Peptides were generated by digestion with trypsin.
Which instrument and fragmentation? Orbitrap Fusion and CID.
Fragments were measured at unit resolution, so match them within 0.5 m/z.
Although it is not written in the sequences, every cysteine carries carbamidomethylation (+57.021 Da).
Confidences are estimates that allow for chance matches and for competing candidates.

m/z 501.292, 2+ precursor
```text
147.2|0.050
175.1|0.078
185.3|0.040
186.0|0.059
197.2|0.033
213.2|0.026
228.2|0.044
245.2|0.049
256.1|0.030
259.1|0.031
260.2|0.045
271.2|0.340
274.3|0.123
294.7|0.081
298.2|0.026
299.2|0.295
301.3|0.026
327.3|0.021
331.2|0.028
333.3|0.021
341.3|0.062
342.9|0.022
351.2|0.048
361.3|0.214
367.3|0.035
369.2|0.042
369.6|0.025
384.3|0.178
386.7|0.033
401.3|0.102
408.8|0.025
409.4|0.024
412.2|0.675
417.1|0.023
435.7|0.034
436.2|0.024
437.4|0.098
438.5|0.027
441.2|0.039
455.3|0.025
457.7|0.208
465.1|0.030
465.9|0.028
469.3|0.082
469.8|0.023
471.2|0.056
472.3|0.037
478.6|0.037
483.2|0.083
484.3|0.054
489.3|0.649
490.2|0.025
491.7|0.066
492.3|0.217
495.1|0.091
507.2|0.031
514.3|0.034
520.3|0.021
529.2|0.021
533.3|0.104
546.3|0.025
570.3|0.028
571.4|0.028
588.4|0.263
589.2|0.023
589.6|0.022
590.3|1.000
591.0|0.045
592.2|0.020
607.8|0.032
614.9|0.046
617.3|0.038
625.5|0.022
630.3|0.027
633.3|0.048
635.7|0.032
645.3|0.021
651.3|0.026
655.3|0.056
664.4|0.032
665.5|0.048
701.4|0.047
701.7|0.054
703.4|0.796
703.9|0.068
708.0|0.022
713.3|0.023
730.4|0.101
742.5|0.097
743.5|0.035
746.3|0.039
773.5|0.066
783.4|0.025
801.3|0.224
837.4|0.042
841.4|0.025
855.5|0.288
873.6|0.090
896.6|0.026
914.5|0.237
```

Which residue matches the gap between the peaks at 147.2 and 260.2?
gap=113.0; residue=leucine or isoleucine (L/I); residue mass=113.1

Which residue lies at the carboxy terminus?
Residue: lysine (K).

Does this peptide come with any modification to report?
Negative.

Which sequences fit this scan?
GAGLLGCILK - 0.99

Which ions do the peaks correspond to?
y1 (147.2) | y2 (260.2) | y4 (533.3) | y5 (590.3) | y6 (703.4) | y8 (873.6) | y8++ (437.4) | b3 (186.0) | b4 (299.2) | b5 (412.2) | b6 (469.3) | b8 (742.5) | b9 (855.5) | b9-H2O (837.4) | a4 (271.2) | a5 (384.3) | precursor-H2O++ (492.3) | b8 13C (743.5)